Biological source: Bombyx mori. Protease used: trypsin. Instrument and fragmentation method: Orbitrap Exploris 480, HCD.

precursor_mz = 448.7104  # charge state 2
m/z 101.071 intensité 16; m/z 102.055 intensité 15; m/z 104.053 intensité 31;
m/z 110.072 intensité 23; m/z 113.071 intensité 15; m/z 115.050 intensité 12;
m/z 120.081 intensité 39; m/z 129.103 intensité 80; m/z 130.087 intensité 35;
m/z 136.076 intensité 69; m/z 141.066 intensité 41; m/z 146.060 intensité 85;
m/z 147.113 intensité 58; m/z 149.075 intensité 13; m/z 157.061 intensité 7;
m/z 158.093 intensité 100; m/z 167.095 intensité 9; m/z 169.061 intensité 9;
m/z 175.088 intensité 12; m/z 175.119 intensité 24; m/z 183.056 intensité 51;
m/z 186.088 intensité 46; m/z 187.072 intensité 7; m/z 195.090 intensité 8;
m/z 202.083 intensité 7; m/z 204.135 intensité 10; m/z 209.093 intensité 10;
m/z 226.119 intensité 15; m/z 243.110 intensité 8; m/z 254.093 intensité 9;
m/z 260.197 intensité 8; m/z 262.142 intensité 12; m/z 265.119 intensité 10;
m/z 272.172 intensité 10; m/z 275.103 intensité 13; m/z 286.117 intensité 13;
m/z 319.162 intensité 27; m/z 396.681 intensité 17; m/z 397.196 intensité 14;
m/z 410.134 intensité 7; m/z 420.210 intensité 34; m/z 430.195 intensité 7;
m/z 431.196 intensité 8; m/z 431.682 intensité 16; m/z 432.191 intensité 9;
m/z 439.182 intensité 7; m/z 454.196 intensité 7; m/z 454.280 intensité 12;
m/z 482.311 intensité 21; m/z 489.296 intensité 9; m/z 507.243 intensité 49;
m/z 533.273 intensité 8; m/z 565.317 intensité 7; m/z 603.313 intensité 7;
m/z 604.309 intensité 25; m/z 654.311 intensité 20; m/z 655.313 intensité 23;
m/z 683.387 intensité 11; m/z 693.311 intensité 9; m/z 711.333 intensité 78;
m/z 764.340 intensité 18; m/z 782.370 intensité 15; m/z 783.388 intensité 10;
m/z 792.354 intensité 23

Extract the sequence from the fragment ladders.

In neutral form, the 2+ precursor at m/z 448.7104 has a mass of 895.406 Da.

y ladder, read from the C-terminal end, beginning with water plus a proton (19.018):
y1 147.113: +128.095 = K
y2 262.142: +115.029 = D
y3 319.162: +57.020 = G
y4 420.210: +101.048 = T
y5 507.243: +87.033 = S
y6 654.311: +147.068 = F
y7 711.333: +57.022 = G
y8 782.370: +71.037 = A
The whole peptide (MH+) lies 114.04 above the last y ion, matching N

Reading the b ions from the N-terminus, with a proton (1.007) as the start:
b2 186.088: +185.081 = a mass that would fit A + N, or G + Q
b3 243.110: +57.022 = G

The matched sequence, NAGFSTGDK, has a theoretical mass of 895.404 Da.

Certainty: 99%
Peak identities:
| m/z | ion |
|---|---|
| 147.113 | y1+ |
| 262.142 | y2+ |
| 319.162 | y3+ |
| 420.210 | y4+ |
| 507.243 | y5+ |
| 654.311 | y6+ |
| 711.333 | y7+ |
| 782.370 | y8+ |
| 186.088 | b2+ |
| 243.110 | b3+ |
| 129.103 | y1-H2O+ |
| 130.087 | y1-NH3+ |
| 169.061 | b2-NH3+ |
| 158.093 | a2+ |
| 120.081 | Imm-F |